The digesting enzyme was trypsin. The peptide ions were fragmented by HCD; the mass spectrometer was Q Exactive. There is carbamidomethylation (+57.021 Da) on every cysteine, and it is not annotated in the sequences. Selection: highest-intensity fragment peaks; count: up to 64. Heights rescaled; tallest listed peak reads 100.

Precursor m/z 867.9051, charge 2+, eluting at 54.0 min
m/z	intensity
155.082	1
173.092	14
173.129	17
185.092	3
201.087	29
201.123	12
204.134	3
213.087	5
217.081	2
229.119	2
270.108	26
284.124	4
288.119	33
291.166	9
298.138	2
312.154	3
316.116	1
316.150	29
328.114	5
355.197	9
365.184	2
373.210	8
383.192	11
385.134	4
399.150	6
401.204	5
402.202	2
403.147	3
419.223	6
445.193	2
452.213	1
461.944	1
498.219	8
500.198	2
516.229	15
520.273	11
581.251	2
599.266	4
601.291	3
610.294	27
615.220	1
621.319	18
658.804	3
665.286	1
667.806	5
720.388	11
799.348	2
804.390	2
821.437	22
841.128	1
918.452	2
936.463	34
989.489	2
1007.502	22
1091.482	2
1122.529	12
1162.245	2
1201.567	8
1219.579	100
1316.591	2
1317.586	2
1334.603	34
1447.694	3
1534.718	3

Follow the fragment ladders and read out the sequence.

Given a precursor m/z of 867.9051 and a charge of 2+, the neutral mass equals 1733.796 Da.

The y series goes from the C-terminus, and its starting value is water plus a proton (19.018):
y2 204.134: +185.116 = a gap consistent with G + K
y3 291.166: +87.032 = S
y4 419.223: +128.057 = Q
y5 520.273: +101.050 = T
y6 621.319: +101.046 = T
y7 720.388: +99.069 = V
y8 821.437: +101.049 = T
y9 936.463: +115.026 = possibly D
y10 1007.502: +71.039 = A
y11 1122.529: +115.027 = D
y12 1219.579: +97.050 = P
y13 1334.603: +115.024 = D
y14 1447.694: +113.091 = L/I
y15 1534.718: +87.024 = S
Last y ion to whole peptide (MH+): 200.08 = a gap consistent with A + E

With a proton (1.007) as the starting point, the b ladder from the N-terminus reads:
b2 201.087: +200.080 = a gap consistent with A + E
b3 288.119: +87.032 = S
b4 401.204: +113.085 = L/I
b5 516.229: +115.025 = D
b? 799.348: +283.119 = a gap consistent with P + W
b? 1316.591: +517.243 = residues not identified by this step

Putting the steps together: <gap 200.080>SLDPDA<gap 115.026>TVTTQS<gap 185.116>. This is not a full sequence. Mass does not tell L from I, so L stands for either.

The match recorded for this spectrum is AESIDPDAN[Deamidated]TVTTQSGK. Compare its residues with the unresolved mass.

- AE: calculated 200.080, observed 200.080
- N[Deamidated]: calculated 115.027, observed 115.026
- GK: calculated 185.116, observed 185.116
Whole peptide: calculated 1733.796 Da, measured 1733.796.

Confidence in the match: secure, 99%
Peak labels: 204.134 = y2+, 291.166 = y3+, 419.223 = y4+, 520.273 = y5+, 621.319 = y6+, 720.388 = y7+, 821.437 = y8+, 936.463 = y9+, 1007.502 = y10+, 1122.529 = y11+, 1219.579 = y12+, 610.294 = y12++, 1334.603 = y13+, 667.806 = y13++, 1447.694 = y14+, 1534.718 = y15+, 201.087 = b2+, 288.119 = b3+, 401.204 = b4+, 516.229 = b5+, 799.348 = b8+, 1316.591 = b13+, 402.202 = y4-NH3+, 918.452 = y9-H2O+, 989.489 = y10-H2O+, 1201.567 = y12-H2O+, 601.291 = y12-H2O++, 1317.586 = y13-NH3+, 658.804 = y13-H2O++, 270.108 = b3-H2O+, 383.192 = b4-H2O+, 498.219 = b5-H2O+, 173.092 = a2+, 373.210 = a4+, 173.129 = internal-SI-CO, 185.092 = internal-DP-CO, 201.123 = internal-SI, 213.087 = internal-DP, 217.081 = internal-ES, 229.119 = internal-ID, 284.124 = internal-PDA, 298.138 = internal-SID-H2O, 316.150 = internal-SID, 328.114 = internal-DPD, 399.150 = internal-DPDA, 403.147 = internal-DAN[Deamidated]T, 445.193 = internal-ESID, 500.198 = internal-PDAN[Deamidated]T, 599.266 = internal-PDAN[Deamidated]TV